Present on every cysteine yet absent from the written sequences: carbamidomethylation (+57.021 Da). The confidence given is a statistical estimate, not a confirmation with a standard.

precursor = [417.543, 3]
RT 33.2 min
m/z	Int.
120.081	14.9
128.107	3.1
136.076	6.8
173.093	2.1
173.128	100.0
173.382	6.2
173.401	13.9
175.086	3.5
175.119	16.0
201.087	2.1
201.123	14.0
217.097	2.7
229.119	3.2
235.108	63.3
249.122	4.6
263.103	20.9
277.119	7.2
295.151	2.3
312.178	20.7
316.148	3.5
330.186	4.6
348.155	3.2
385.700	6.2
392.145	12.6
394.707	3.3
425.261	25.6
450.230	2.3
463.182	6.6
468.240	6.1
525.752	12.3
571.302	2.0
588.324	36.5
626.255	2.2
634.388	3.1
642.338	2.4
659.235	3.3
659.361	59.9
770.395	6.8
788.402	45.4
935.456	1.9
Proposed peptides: {"SLDFEAYLHR": "99%"}
Molecular formula: C57H83N15O17 | Intensity explained: 92% | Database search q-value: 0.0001
Ions assigned: imm. F = 120.081, imm. Y = 136.076, int(EA-CO) = 173.093, a(2) = 173.128, y(1) = 175.119, int(EA) = 201.087, b(2) = 201.123, int(LD) = 229.119, int(AY) = 235.108, int(FE-CO) = 249.122, int(DF) = 263.103, int(FE) = 277.119, y(2)-NH3 = 295.151, y(2) = 312.178, b(3) = 316.148, y(5) 2+ = 330.186, int(FEA) = 348.155, y(6)-H2O 2+ = 385.700, int(DFE) = 392.145, y(6) 2+ = 394.707, y(3) = 425.261, int(DFEA) = 463.182, y(7) 2+ = 468.240, y(8) 2+ = 525.752, y(4)-NH3 = 571.302, y(4) = 588.324, y(5)-NH3 = 642.338, y(5) = 659.361, y(6)-H2O = 770.395, y(6) = 788.402

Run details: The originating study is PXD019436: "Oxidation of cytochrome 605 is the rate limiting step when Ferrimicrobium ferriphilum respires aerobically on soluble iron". The sample under study is from Ferrimicrobium acidiphilum DSM 19497. The sample: run type: fraction series; strain: DSM 19497; material: cells; fraction: basic reverse phase fraction 10. Protein digestion was performed with trypsin. Data were collected with HCD fragmentation on Orbitrap Fusion.